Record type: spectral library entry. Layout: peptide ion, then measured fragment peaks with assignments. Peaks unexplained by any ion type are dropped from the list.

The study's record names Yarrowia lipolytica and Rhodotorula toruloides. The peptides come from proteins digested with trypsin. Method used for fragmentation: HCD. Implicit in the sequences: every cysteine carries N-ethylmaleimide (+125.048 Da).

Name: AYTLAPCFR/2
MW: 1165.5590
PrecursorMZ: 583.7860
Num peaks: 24
120.080 34 immonium F
136.075 439 immonium Y
175.118 125 y1
187.143 203 internal TL-CO
197.127 62 internal TL-H2O
207.112 489 a2
215.137 126 internal TL
235.107 226 b2
237.122 500 internal YT-CO
265.118 120 internal YT
286.175 65 internal TLA
318.143 235 b3-H2O
336.155 233 b3
359.669 88 y5²⁺
431.227 112 b4-H2O
449.236 67 b4
457.729 85 y7-H2O²⁺
502.265 83 b5-H2O
539.260 66 y8-H2O²⁺
630.268 90 y4-NH3
647.297 999 y4
718.332 887 y5
831.417 427 y6
932.462 683 y7
How sure: firm

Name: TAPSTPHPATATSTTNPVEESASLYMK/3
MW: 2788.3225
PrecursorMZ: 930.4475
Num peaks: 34
130.085 36 y1-NH3
136.075 31 immonium Y
145.096 133 a2
147.112 49 y1
173.091 76 b2
278.153 63 y2
326.173 52 internal PVE
441.215 60 y3
520.252 68 y9-H2O²⁺
627.310 433 y11²⁺
641.335 52 y5
684.334 77 y12²⁺
702.842 54 b15-H2O²⁺
712.374 75 y6
759.866 68 b16-H2O²⁺
760.358 66 b16-NH3²⁺
768.870 60 b16²⁺
799.410 144 y7
873.093 93 y25³⁺
928.451 259 y8
961.484 60 b10
1039.488 93 b21²⁺
1057.495 579 y9
1133.551 62 b12
1156.566 205 y10
1235.598 53 y11-H2O
1253.619 999 y11
1300.630 46 y25-NH3²⁺
1309.139 344 y25²⁺
1367.663 207 y12
1404.689 48 b15-H2O
1422.701 87 b15
1468.718 48 y13
1536.744 257 b16
How sure: firm